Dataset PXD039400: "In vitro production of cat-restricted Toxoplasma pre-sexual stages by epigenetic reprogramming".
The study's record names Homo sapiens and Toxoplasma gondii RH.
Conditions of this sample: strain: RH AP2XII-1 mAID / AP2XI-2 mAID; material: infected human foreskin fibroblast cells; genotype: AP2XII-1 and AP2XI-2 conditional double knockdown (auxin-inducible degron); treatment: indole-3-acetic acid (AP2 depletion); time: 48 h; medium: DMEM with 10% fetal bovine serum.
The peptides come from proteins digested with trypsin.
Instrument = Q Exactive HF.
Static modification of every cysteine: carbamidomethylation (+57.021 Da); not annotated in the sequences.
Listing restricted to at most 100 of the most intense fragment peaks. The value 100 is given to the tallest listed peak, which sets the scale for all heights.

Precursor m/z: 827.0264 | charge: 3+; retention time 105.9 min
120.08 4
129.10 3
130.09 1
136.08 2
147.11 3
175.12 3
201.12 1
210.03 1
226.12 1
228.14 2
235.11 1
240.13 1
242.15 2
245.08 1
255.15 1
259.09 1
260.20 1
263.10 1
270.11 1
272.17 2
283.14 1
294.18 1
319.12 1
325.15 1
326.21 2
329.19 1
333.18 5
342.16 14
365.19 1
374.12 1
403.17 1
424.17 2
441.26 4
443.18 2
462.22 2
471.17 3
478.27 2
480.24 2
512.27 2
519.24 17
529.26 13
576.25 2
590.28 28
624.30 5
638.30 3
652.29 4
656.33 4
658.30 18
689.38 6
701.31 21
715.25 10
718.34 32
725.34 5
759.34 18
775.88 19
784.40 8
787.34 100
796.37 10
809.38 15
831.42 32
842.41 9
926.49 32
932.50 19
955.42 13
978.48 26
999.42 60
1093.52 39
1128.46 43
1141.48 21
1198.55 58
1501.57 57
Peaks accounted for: {"y1 +K": 147.11, "y3 +GE": 333.18, "y4 +E": 462.22, "y5 +G": 519.24, "y6 +A": 590.28, "y7 +Q": 718.34, "y8 +L": 831.42, "y9 +F": 978.48, "y10 +D": 1093.52, "b4": 529.26, "b5 +E": 658.30, "b6 +E": 787.34, "b8 +PD": 999.42, "b9 +E": 1128.46, "b12 +EED": 1501.57, "y1-H2O": 129.10, "y1-NH3": 130.09, "y7-NH3": 701.31, "a6": 759.34, "int(DF-CO)": 235.11, "int(LQ)": 242.15, "int(DE)": 245.08, "int(EE)": 259.09, "int(DF)": 263.10, "int(DEE)": 374.12, "int(PDEEED)": 715.25, "imm(F)": 120.08}
Suggested sequence: RWADEEPDEEEDFLQAGEGEK (99%)
Formula: C105H151N27O43
Intensity explained: 65%
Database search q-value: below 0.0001
Protein match: Putative collagen alpha-1(III) chain, related protein (BN1205_097300, A0A125YIJ7)
Position in protein: 414-434
Organism: Toxoplasma gondii
Measured neutral mass: 2478.057 Da